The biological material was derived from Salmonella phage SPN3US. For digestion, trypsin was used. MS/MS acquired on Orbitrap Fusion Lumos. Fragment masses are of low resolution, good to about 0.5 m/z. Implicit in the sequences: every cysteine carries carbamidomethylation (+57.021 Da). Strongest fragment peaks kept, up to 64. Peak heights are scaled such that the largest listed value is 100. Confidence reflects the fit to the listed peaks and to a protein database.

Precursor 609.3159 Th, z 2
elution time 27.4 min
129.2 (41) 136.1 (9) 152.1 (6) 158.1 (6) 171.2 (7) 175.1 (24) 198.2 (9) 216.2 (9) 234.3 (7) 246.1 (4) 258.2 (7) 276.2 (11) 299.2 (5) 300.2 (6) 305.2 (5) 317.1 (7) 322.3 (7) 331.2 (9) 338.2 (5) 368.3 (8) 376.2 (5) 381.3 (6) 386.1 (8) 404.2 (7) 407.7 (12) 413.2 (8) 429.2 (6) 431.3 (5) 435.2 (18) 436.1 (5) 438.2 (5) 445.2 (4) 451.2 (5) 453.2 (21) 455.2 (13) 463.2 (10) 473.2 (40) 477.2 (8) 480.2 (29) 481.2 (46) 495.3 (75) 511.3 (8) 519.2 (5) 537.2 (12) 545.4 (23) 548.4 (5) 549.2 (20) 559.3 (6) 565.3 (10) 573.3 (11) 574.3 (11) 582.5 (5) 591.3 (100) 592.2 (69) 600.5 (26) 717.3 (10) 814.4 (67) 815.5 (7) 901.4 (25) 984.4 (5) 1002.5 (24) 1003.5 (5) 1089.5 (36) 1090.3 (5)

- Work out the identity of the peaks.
  y1 = 175.1 | y3 = 431.3 | y4 = 559.3 | y6 = 717.3 | y7 = 814.4 | y7 2+ = 407.7 | y8 = 901.4 | y8 2+ = 451.2 | y9 = 1002.5 | y10 = 1089.5 | y10 2+ = 545.4 | b2 = 216.2 | b3 = 317.1 | b4 = 404.2 | y1-NH3 = 158.1 | y3-H2O = 413.2 | y9-H2O = 984.4 | b2-H2O = 198.2 | b3-H2O = 299.2 | b3-NH3 = 300.2 | b4-H2O = 386.1 | a4 = 376.2 | a5 = 473.2 | parent-H2O 2+ = 600.5 | y7 isotope = 815.5 | y9 isotope = 1003.5 | y10 isotope = 1090.3

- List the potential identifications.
  KSTSPSAQQQR (prob. 0.99)

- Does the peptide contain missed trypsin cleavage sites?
  1 missed: after K1.

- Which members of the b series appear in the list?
  b2, b3 and b4.

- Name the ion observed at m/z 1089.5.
  The ion at m/z 1089.5 is y10, corresponding to the last 10 residues (STSPSAQQQR), charge 1+.

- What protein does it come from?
  Putative virion structural protein 8 (SPN3US_0081, G5DEH4), residues 19 to 29.